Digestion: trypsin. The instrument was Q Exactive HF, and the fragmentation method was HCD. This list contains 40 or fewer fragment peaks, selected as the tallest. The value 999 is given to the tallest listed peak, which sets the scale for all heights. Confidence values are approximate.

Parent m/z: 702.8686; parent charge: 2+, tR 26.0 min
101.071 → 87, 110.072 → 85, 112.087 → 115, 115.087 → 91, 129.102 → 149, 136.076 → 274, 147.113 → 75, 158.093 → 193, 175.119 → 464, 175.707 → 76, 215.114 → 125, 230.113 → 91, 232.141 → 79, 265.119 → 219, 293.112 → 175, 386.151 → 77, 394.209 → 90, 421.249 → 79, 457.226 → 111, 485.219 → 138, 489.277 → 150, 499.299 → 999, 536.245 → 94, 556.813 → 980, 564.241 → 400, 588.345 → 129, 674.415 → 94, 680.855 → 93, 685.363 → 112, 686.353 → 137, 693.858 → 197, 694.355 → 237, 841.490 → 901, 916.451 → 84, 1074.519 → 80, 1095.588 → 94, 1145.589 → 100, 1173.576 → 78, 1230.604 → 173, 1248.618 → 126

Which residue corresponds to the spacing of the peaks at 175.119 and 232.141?
The interval measures 57.022 and matches glycine (G), residue mass 57.021.

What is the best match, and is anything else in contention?
YEDRPGVVGTVGR
How sure: 99%

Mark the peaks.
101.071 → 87 [?], 110.072 → 85 [?], 112.087 → 115 [imm R-NH3], 115.087 → 91 [?], 129.102 → 149 [?], 136.076 → 274 [imm Y], 147.113 → 75 [?], 158.093 → 193 [y1-NH3], 175.119 → 464 [y1], 175.707 → 76 [?], 215.114 → 125 [y2-NH3], 230.113 → 91 [?], 232.141 → 79 [y2], 265.119 → 219 [a2], 293.112 → 175 [b2], 386.151 → 77 [?], 394.209 → 90 [?], 421.249 → 79 [y9 2+], 457.226 → 111 [?], 485.219 → 138 [?], 489.277 → 150 [y5], 499.299 → 999 [y10 2+], 536.245 → 94 [a4], 556.813 → 980 [y11 2+], 564.241 → 400 [b4], 588.345 → 129 [y6], 674.415 → 94 [?], 680.855 → 93 [?], 685.363 → 112 [?], 686.353 → 137 [?], 693.858 → 197 [precursor-H2O 2+], 694.355 → 237 [precursor-NH3 2+], 841.490 → 901 [y9], 916.451 → 84 [b8], 1074.519 → 80 [b10], 1095.588 → 94 [y11-NH3], 1145.589 → 100 [a11], 1173.576 → 78 [b11], 1230.604 → 173 [b12], 1248.618 → 126 [?]

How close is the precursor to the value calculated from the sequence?
The calculated value is m/z 702.8651, and the resulting error is +4.9 ppm.